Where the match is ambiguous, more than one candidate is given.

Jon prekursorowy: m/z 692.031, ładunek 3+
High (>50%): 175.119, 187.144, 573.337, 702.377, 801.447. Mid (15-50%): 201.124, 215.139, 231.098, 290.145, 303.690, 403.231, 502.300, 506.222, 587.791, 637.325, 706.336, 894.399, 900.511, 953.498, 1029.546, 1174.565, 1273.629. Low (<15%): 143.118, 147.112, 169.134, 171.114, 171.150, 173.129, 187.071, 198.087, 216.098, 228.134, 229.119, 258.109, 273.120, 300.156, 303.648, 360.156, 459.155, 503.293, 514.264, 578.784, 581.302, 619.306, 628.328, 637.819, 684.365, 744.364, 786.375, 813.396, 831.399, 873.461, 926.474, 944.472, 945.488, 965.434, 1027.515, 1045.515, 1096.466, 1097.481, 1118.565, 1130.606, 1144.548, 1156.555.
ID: SKLDHYSITEVVEAVLDR (almost certain)
Mods: none
Formula: C91H148N24O31
Calculated monoisotopic mass: 2073.0742 Da
Matched intensity: 76%
Backbone bonds with an ion: 13 of 17
Organism: Streptococcus mutans
Observed mass: 2073.071 Da
Assigned peaks: [(143.118, "internal AV-CO"), (171.114, "internal AV"), (173.129, "internal SI-CO"), (175.119, "y1"), (187.144, "internal IT-CO"), (201.124, "internal SI"), (215.139, "internal IT"), (229.119, "internal LD"), (231.098, "internal TE"), (273.120, "y2-NH3"), (290.145, "y2"), (300.156, "internal VEA"), (403.231, "y3"), (502.300, "y4"), (514.264, "b9-H2O(2+)"), (573.337, "y5"), (578.784, "b10-H2O(2+)"), (581.302, "b5"), (587.791, "b10(2+)"), (628.328, "b11-H2O(2+)"), (637.325, "b11(2+)"), (684.365, "y6-H2O"), (702.377, "y6"), (744.364, "b6"), (801.447, "y7"), (813.396, "b7-H2O"), (831.399, "b7"), (900.511, "y8"), (926.474, "b8-H2O"), (944.472, "b8"), (1027.515, "b9-H2O"), (1029.546, "y9"), (1045.515, "b9"), (1130.606, "y10"), (1156.555, "b10-H2O"), (1174.565, "b10"), (1273.629, "b11")]
Probable co-eluting peptide: IKTENPGFDAALNTVQSSQADAVMAGMSITDDR, 5+, precursor 691.53. Ions: y4 506.222, y5 619.306, y6 706.336, y8 894.399, y9 965.434

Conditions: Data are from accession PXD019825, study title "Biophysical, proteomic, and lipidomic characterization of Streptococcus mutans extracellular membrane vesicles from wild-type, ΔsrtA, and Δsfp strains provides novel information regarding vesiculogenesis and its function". The sample originates from Streptococcus mutans serotype C. Experimental condition: material: cytoplasmic membrane; medium: Terleckyj defined medium; genotype: wild type. Proteins were subjected to digestion with trypsin. Instrument for these spectra: Q Exactive HF.